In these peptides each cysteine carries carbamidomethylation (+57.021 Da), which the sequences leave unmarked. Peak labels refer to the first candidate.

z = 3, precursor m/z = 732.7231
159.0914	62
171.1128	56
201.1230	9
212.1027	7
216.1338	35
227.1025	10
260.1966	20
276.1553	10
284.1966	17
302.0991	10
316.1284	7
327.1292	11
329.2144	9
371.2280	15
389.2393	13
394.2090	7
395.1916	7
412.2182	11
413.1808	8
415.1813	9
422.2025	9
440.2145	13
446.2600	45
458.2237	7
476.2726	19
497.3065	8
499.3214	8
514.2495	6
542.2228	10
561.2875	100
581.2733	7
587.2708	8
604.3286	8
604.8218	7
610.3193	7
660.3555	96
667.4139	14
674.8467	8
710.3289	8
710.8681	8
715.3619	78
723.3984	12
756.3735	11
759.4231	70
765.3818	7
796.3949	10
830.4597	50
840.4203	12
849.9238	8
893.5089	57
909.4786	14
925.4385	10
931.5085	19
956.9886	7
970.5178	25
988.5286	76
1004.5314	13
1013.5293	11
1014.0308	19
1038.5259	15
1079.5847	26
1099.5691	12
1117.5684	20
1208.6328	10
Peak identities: {"y2": 260.1966, "y3": 389.2393, "y4": 446.2600, "y5": 561.2875, "y6": 660.3555, "y7": 759.4231, "y8": 830.4597, "y9": 931.5085, "y10": 988.5286, "y11": 1117.5684, "y14++": 765.3818, "y18++": 956.9886, "y19++": 1013.5293, "b2": 171.1128, "b3": 284.1966, "b4": 371.2280, "b5": 499.3214, "b7": 667.4139, "b9": 893.5089, "b10": 1079.5847, "b11": 1208.6328, "b11++": 604.8218, "y10-H2O": 970.5178, "y11-H2O": 1099.5691, "y14-H2O++": 756.3735, "y16-H2O++": 840.4203, "y19-H2O++": 1004.5314, "b13-H2O++": 674.8467, "int. IS": 201.1230, "int. SK": 216.1338, "int. PE": 227.1025, "int. N[+0.9840]GE": 302.0991, "int. EW": 316.1284, "int. PAPE": 395.1916, "int. PEW": 413.1808, "int. N[+0.9840]GEL": 415.1813, "int. PEWE": 542.2228, "int. PAPEW": 581.2733, "imm. W": 159.0914, "y19++ iso1": 1014.0308}
Peptide candidates: {"AVISKPAPEWEGTAVVN[+0.9840]GELK": 0.99}
Calculated mass: 2195.1474 Da; Precursor error: +0.0 ppm; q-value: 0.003; Protein: thioredoxin-dependent peroxiredoxin (NEZAVI_LOCUS15086, A0A9P0HSS7); Organism: Nezara viridula; Residues the ladder does not order: A1-V2, P6-A7, P8-E9, L20-K21

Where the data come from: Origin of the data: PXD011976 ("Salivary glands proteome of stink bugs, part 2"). The sample analysed here came from Nezara viridula. The sample: material: salivary glands; sex and stage: mature female; extract: soluble protein extract, trypsin digest. Digest: trypsin. Tandem mass spectra were obtained on Q Exactive Plus.